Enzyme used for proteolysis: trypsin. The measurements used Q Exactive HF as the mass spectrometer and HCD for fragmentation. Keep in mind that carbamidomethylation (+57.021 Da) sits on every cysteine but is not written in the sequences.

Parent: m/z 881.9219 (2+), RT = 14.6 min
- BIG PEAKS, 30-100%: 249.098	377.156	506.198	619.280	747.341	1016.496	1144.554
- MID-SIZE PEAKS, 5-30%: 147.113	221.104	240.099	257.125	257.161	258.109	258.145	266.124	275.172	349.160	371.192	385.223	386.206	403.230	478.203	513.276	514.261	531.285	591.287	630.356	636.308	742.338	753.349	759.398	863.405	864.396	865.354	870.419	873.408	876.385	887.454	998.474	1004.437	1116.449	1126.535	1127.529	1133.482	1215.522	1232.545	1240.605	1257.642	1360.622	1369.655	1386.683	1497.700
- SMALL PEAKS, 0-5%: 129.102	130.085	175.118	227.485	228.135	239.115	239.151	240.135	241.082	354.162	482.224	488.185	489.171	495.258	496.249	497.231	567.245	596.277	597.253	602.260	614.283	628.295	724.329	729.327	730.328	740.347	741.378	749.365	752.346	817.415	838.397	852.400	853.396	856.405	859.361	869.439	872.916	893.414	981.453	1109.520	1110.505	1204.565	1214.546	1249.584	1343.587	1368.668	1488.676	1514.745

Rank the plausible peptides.
[-17.0265]-QHQELQEQEVQQQK (99%)

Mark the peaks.
ion	m/z
y1 +K	147.113
y2 +Q	275.172
y3 +Q	403.230
y4 +Q	531.285
y5 +V	630.356
y6 +E	759.398
y7 +Q	887.454
y8 +E	1016.496
y9 +Q	1144.554
y10 +L	1257.642
y11 +E	1386.683
y12 +Q	1514.745
b2 +[-17.0265]-QH	249.098
b3 +Q	377.156
b4 +E	506.198
b5 +L	619.280
b6 +Q	747.341
b7 +E	876.385
b8 +Q	1004.437
b9 +E	1133.482
b9(2+)	567.245
b10 +V	1232.545
b11 +Q	1360.622
b12 +Q	1488.676
y1-H2O	129.102
y1-NH3	130.085
y2-H2O	257.161
y2-NH3	258.145
y3-NH3	386.206
y4-H2O	513.276
y4-NH3	514.261
y6-H2O	741.378
y7-H2O	869.439
y7-NH3	870.419
y9-H2O	1126.535
y9-NH3	1127.529
y10-NH3	1240.605
y11-H2O	1368.668
y11-NH3	1369.655
y12-NH3	1497.700
y12-NH3(2+)	749.365
b4-H2O	488.185
b4-NH3	489.171
b5-NH3	602.260
b6-H2O	729.327
b7-NH3	859.361
b9-NH3	1116.449
b10-H2O	1214.546
b10-NH3	1215.522
b11-NH3	1343.587
a2	221.104
a3	349.160
a4	478.203
a5	591.287
parent-H2O(2+)	872.916
parent-NH3(2+)	873.408
int VQ	228.135
int QE-H2O	240.099
int QQ	257.125
int QE	258.109
int HQ	266.124
int QEL	371.192

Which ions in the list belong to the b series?
b2, b3, b4, b5, b6, b7, b8, b9, b10, b11 and b12.

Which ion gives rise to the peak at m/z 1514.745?
That's y12 at m/z 1514.745, in other words the last 12 residues (QELQEQEVQQQK), charge 1+.

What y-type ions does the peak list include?
y1, y2, y3, y4, y5, y6, y7, y8, y9, y10, y11 and y12.